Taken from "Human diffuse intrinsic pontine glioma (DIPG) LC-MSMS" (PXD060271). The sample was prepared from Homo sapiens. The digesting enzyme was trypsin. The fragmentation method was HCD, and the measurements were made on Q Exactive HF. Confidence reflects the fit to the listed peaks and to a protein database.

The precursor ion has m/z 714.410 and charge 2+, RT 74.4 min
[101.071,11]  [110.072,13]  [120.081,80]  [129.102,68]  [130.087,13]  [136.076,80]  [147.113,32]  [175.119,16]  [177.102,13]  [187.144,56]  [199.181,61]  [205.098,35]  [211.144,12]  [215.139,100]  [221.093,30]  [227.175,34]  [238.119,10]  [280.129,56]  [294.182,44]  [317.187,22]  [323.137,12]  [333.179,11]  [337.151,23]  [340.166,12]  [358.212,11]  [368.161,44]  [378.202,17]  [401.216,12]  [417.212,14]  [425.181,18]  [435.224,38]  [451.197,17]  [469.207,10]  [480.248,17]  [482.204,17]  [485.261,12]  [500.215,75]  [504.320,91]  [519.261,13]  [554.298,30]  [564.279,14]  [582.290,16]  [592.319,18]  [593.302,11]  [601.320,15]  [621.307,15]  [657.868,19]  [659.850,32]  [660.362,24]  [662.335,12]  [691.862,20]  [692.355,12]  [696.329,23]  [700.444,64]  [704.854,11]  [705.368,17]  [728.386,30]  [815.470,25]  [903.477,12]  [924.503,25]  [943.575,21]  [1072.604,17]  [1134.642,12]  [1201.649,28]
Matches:
* LLEEKDPVPLFK (prob. 99%)
Modifications: none | Elemental formula: C68H110N14O19 | Theoretical neutral mass: 1426.8072 Da | Explained intensity: 41% | Cleavages seen: 9 of 11 | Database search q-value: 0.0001 | Protein: Large ribosomal subunit protein bL28m (MRPL28, Q13084) | Species: Homo sapiens | Order not fixed by the main ion series: P7-V8, P9-L10
Marked peaks: 120.081 -> immonium F; 129.102 -> y1-H2O; 130.087 -> y1-NH3; 147.113 -> y1; 199.181 -> a2; 227.175 -> b2; 294.182 -> y2; 358.212 -> PLF internal; 485.261 -> b4; 504.320 -> y4; 592.319 -> y10-H2O++; 601.320 -> y10++; 657.868 -> y11++; 700.444 -> y6; 728.386 -> b6; 815.470 -> y7; 924.503 -> b8; 943.575 -> y8; 1072.604 -> y9; 1134.642 -> b10; 1201.649 -> y10